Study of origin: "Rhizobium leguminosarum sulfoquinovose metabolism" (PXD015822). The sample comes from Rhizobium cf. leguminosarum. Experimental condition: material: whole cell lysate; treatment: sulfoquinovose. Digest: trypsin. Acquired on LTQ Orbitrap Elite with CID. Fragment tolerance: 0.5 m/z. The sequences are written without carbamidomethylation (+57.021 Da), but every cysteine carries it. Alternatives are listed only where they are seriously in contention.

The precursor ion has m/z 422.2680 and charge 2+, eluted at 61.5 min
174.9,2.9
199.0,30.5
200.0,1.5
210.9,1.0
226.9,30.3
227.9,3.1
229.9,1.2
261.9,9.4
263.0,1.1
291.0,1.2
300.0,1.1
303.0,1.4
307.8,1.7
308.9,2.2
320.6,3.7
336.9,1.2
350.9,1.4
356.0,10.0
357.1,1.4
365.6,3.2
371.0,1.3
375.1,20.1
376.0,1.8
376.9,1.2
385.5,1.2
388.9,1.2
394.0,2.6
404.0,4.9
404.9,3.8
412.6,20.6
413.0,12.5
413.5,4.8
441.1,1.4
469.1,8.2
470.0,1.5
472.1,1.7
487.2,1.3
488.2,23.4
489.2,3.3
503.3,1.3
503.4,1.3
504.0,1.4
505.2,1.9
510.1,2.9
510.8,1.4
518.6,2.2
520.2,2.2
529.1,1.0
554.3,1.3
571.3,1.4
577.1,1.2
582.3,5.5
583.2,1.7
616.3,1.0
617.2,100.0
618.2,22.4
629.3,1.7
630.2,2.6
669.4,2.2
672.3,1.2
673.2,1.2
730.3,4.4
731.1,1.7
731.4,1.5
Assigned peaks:
  174.9 y1
  199.0 a2
  226.9 b2
  261.9 y2
  356.0 b3
  357.1 b3 isotope
  365.6 y6++
  375.1 y3
  376.0 y3 isotope
  413.0 p-H2O++
  469.1 b4
  470.0 b4 isotope
  488.2 y4
  489.2 y4 isotope
  582.3 b5
  583.2 b5 isotope
  617.2 y5
  618.2 y5 isotope
  669.4 b6
  730.3 y6
Proposed sequence: LLELLSR, strong; else LIEILSR, very weak
I/L variants: identical fragment masses.
Mods: none
Chemical formula: C38H70N10O11
Monoisotopic mass: 842.5226 Da
Intensity explained: 75%
Bonds covered: 6 of 6
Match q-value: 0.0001
Observed mass: 842.521 Da